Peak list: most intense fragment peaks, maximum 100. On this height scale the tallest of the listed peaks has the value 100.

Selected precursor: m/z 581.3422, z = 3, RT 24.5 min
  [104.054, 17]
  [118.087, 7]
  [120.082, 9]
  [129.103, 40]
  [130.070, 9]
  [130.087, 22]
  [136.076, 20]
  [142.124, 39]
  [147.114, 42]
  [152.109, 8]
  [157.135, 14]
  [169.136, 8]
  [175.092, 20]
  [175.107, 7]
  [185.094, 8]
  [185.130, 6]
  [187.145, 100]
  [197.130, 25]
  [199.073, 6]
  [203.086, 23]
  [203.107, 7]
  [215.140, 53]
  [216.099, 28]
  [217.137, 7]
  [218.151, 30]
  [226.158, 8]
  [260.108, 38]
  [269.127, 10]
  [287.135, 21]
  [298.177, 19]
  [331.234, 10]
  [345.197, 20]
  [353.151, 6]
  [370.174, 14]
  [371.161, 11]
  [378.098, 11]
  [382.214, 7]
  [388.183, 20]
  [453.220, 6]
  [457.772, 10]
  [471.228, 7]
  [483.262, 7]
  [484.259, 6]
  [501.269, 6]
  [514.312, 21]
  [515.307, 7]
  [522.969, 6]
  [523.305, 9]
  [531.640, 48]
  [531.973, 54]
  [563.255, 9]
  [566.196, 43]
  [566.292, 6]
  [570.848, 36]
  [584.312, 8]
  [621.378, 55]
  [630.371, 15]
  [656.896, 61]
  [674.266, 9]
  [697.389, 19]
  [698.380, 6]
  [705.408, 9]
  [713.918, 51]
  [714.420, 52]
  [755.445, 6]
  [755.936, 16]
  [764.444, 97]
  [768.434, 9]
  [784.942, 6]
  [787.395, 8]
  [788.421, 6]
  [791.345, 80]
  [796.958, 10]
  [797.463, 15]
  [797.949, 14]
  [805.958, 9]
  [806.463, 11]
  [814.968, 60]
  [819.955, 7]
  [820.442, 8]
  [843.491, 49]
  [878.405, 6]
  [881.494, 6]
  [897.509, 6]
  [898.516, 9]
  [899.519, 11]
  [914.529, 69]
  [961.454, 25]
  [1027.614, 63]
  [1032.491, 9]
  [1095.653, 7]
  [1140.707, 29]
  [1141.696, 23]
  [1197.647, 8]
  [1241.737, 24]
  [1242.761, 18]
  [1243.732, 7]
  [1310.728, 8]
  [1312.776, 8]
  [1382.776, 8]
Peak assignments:
147.114,y(1) +K
218.151,y(2) +A
331.234,y(3) +L
630.371,y(6) +PAM
843.491,y(8) +GR
914.529,y(9) +A
457.772,y(9)²⁺
1027.614,y(10) +L
514.312,y(10)²⁺
1140.707,y(11) +L
570.848,y(11)²⁺
1241.737,y(12) +T
621.378,y(12)²⁺
1312.776,y(13) +A
656.896,y(13)²⁺
713.918,y(14)²⁺ +N
764.444,y(15)²⁺ +T
814.968,y(16)²⁺ +T
215.140,b(2) +IT
501.269,b(5) +TNA
899.519,b(9)
129.103,y(1)-H2O
130.087,y(1)-NH3
897.509,y(9)-NH3
705.408,y(14)-NH3²⁺
755.445,y(15)-H2O²⁺
755.936,y(15)-NH3²⁺
805.958,y(16)-H2O²⁺
806.463,y(16)-NH3²⁺
197.130,b(2)-H2O
298.177,b(3)-H2O
483.262,b(5)-H2O
584.312,b(6)-H2O
697.389,b(7)-H2O
698.380,b(7)-NH3
187.145,a(2)
157.135,int(LA-CO)
175.092,int(AM-CO)
185.130,int(LA)
203.086,int(AM)
216.099,int(TN)
269.127,int(TNA-H2O)
287.135,int(TNA)
388.183,int(TTNA)
484.259,int(PAMLA)
104.054,immonium M
714.420,y(14)²⁺ 13C
Peptide matches:
  ITTNATLLAGRPAMLAK [99%]
PTMs: none | Monoisotopic mass: 1740.9920 Da | Precursor mass error: +7.3 ppm | Share of listed intensity explained: 64% | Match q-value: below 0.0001 | Residues whose order the peaks leave open: G10-R11, P12-M14

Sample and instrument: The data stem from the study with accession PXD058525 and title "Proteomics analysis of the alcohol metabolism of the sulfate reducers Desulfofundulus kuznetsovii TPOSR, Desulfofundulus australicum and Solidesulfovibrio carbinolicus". Experimental condition: material: cells; genotype: wild type; treatment: electron donor: ethanol; dose: 20 mM; medium: sulfate basal medium with cobalt and vitamin B12; time: mid-exponential phase. Digestion enzyme: trypsin. The spectra come from Orbitrap Exploris 480, and fragmentation was by HCD.